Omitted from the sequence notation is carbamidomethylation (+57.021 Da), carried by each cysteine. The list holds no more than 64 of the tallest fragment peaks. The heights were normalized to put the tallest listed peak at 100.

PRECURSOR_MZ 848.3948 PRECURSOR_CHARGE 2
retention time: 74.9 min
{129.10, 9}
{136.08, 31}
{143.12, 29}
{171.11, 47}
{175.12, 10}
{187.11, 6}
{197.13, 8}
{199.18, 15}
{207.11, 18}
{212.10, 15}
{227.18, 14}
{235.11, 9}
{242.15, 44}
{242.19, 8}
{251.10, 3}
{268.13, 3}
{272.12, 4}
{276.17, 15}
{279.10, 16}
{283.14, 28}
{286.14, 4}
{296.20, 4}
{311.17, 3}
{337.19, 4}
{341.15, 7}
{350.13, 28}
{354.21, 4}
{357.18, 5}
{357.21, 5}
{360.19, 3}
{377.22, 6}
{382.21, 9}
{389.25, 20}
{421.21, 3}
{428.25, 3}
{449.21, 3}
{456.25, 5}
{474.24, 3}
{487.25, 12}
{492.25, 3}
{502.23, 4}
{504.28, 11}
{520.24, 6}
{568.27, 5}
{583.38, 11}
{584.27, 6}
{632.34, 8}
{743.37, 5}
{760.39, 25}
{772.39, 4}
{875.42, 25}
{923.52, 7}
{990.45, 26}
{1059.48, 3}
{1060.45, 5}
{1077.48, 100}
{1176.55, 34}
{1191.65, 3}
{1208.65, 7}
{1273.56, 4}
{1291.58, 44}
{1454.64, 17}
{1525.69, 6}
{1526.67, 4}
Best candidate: GLAYDVSDDQQDITR, high
Formula: C70H110N20O29
Explained intensity: 74%
Cleavages seen: 13 of 14
Organism: Glycine max
Fragment annotation:
m/z 136.08: imm(Y)
m/z 143.12: a2
m/z 171.11: b2
m/z 175.12: y1
m/z 187.11: VS internal
m/z 207.11: AY-CO internal
m/z 235.11: AY internal
m/z 242.15: b3
m/z 251.10: YD-CO internal
m/z 276.17: y2
m/z 279.10: YD internal
m/z 350.13: AYD internal
m/z 357.18: QDI internal
m/z 389.25: y3
m/z 449.21: AYDV internal
m/z 487.25: y4-NH3
m/z 492.25: a5
m/z 502.23: b5-H2O
m/z 504.28: y4
m/z 520.24: b5
m/z 632.34: y5
m/z 743.37: y6-NH3
m/z 760.39: y6
m/z 875.42: y7
m/z 990.45: y8
m/z 1059.48: y9-H2O
m/z 1060.45: y9-NH3
m/z 1077.48: y9
m/z 1176.55: y10
m/z 1273.56: y11-H2O
m/z 1291.58: y11
m/z 1454.64: y12

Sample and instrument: Organism of origin: Glycine max. Recorded for this sample: material: leaf; setting: growth chamber, vermiculite; time: 28 days after planting. The proteins had been digested by trypsin. Instrument of acquisition: Q Exactive HF.